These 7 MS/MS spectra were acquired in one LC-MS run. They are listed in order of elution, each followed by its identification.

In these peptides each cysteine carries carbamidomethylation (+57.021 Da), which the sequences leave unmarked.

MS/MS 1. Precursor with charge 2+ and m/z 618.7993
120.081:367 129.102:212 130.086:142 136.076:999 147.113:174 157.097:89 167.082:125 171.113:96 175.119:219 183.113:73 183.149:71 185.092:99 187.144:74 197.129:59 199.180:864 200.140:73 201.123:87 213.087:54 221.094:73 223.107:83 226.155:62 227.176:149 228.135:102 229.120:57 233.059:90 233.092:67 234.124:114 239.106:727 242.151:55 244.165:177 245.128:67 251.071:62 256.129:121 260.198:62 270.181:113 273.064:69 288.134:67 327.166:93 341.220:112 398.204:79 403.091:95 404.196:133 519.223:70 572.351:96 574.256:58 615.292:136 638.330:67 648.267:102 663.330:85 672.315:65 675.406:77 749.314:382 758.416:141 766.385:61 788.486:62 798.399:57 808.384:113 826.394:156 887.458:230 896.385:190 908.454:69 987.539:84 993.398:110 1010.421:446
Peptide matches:
  LINFTEDCPK 99%
Marked peaks:
- a(2), 199.180
- y(8), 1010.421
- y(6), 749.314
- imm(F), 120.081
- y(1)-H2O, 129.102
- y(7), 896.385
- y(2), 244.165
- y(1), 147.113
- b(2), 227.176
- y(1)-NH3, 130.086
- y(3), 404.196
- b(3), 341.220
- y(8)-NH3, 993.398
- y(5), 648.267
- y(4), 519.223
- y(2)-H2O, 226.155

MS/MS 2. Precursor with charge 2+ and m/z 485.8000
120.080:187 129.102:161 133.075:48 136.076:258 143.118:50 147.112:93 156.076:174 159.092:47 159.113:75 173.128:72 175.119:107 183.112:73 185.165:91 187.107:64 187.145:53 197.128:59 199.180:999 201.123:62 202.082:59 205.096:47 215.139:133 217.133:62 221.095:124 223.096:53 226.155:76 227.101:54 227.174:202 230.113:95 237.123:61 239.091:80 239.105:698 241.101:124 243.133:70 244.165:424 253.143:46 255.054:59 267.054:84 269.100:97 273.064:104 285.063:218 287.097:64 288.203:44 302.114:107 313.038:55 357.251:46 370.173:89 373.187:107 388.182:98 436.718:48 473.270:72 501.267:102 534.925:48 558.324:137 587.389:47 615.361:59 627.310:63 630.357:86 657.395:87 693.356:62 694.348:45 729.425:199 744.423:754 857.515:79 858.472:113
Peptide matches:
  LISVSNLPK 99%
Marked peaks:
- a(2), 199.180
- y(7), 744.423
- y(2), 244.165
- b(2), 227.174
- y(1)-H2O, 129.102
- y(5), 558.324
- internal SVSN, 388.182
- y(1), 147.112
- y(6), 657.395
- y(8), 857.515
- y(2)-H2O, 226.155
- y(3), 357.251

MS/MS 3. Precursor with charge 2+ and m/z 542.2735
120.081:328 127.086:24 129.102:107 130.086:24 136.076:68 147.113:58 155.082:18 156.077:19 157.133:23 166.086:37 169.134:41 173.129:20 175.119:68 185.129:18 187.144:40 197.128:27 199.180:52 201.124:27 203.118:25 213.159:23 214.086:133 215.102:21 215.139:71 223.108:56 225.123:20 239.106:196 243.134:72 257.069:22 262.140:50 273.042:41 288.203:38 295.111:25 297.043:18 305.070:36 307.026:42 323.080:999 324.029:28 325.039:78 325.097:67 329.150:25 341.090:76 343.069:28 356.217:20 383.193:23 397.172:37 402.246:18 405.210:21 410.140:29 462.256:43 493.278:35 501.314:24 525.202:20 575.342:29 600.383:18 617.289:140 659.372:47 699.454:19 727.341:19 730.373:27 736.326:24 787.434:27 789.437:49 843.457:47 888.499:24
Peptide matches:
  FM[Oxidation]DVISIDK 85%
Marked peaks:
- imm(F), 120.081
- y(1)-H2O, 129.102
- y(1), 147.113
- y(2), 262.140
- y(7), 789.437
- y(4), 462.256
- b(3), 410.140
- y(5), 575.342
- b(2), 295.111
- y(1)-NH3, 130.086

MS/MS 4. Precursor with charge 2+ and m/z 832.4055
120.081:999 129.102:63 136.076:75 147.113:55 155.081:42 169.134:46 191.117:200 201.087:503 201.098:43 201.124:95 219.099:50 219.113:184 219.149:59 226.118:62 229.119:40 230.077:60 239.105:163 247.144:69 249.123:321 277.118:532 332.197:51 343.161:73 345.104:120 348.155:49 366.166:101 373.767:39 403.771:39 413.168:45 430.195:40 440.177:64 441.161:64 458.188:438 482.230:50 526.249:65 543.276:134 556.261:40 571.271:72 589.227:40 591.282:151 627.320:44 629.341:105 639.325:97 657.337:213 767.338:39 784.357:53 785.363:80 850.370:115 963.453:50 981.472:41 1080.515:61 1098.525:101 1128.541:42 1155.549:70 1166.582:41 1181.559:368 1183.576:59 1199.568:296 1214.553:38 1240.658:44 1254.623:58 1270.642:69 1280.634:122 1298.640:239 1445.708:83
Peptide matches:
  AFLSTHPNTETVFEA 99%
Marked peaks:
- imm(F), 120.081
- internal FE, 277.118
- y(2)-H2O, 201.087
- b(11)-H2O, 1181.559
- internal FE-CO, 249.123
- b(11), 1199.568
- b(12), 1298.640
- b(6), 657.337
- a(2), 191.117
- b(2), 219.113
- b(11)-H2O(2+), 591.282
- b(12)-H2O, 1280.634
- a(6), 629.341
- y(3), 366.166
- b(10), 1098.525
- b(6)-H2O, 639.325
- internal LS, 201.124
- b(13), 1445.708
- a(12), 1270.642
- internal VF, 247.144
- b(10)-H2O, 1080.515
- internal VF-CO, 219.149
- b(3), 332.197
- y(2), 219.099
- y(3)-H2O, 348.155

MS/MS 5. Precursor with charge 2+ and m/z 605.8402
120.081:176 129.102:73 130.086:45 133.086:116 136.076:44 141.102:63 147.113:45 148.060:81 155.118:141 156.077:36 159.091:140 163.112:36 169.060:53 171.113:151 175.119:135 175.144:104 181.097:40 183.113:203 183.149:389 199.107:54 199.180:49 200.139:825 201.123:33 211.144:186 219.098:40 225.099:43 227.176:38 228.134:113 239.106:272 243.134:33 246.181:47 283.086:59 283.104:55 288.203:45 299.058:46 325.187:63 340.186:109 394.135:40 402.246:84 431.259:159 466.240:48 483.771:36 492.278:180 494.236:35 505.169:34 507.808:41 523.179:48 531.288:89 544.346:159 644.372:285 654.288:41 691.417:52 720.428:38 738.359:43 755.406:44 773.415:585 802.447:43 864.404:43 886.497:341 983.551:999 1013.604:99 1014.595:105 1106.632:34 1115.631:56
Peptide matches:
  NLPLELENLR 99%
Marked peaks:
- y(8), 983.551
- a(2), 200.139
- y(6), 773.415
- internal LP-CO, 183.149
- y(7), 886.497
- y(5), 644.372
- internal LP, 211.144
- y(8)(2+), 492.278
- y(1), 175.119
- b(2), 228.134
- internal PLE, 340.186
- y(4), 531.288
- y(3), 402.246
- b(3), 325.187
- y(2), 288.203
- y(6)-H2O, 755.406
- y(8)-NH3(2+), 483.771
- internal LE, 243.134

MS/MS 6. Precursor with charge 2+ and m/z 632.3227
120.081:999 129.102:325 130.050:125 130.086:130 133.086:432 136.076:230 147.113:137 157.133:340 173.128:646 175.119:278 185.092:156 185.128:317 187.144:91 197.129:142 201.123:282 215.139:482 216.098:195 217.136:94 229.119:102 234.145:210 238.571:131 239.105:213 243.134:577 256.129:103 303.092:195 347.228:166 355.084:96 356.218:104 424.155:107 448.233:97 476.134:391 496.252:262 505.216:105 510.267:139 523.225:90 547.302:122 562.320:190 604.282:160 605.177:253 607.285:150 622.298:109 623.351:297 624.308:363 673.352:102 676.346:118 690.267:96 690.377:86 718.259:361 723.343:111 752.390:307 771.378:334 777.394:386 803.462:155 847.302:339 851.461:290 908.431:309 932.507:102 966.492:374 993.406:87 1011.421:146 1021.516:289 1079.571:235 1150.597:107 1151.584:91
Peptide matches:
  LELMTEVLCR 99%
Marked peaks:
- b(2), 243.134
- a(2), 215.139
- y(6), 777.394
- y(7), 908.431
- y(8), 1021.516
- y(1), 175.119
- y(4), 547.302
- y(5), 676.346
- b(3), 356.218
- y(3), 448.233

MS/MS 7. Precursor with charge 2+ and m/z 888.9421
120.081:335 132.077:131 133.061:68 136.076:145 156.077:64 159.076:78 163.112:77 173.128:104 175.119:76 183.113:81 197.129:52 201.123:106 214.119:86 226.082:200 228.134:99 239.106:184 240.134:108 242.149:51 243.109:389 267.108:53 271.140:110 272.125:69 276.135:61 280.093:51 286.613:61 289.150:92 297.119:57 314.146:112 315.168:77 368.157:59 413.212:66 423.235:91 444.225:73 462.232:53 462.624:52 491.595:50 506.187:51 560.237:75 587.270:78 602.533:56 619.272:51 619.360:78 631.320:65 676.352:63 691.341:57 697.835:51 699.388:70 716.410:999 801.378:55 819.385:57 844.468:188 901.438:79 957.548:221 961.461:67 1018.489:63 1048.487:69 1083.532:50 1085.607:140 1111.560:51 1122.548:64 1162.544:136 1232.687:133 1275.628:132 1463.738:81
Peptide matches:
  GTVGFSGAELENLVNQAA 90%
Marked peaks:
- imm(F), 120.081
- b(12), 1162.544
- b(13), 1275.628
- y(3)-H2O, 271.140
- b(3)-H2O, 240.134
- y(3), 289.150
- b(10)-H2O, 901.438
- b(2), 159.076
- b(4), 315.168
- b(5)-H2O, 444.225
- y(3)-NH3, 272.125
- b(11), 1048.487
- b(5), 462.232
- y(10)-NH3, 1083.532

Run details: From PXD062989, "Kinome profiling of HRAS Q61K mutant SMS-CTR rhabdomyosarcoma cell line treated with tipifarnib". Taxonomy: Homo sapiens. Recorded for this sample: strain: SMS-CTR; material: rhabdomyosarcoma cell line; genotype: HRAS Q61K mutant; extract: multiplexed kinase inhibitor bead enrichment. Protease used: trypsin. Fragmentation was carried out by HCD, with Q Exactive HF as the instrument.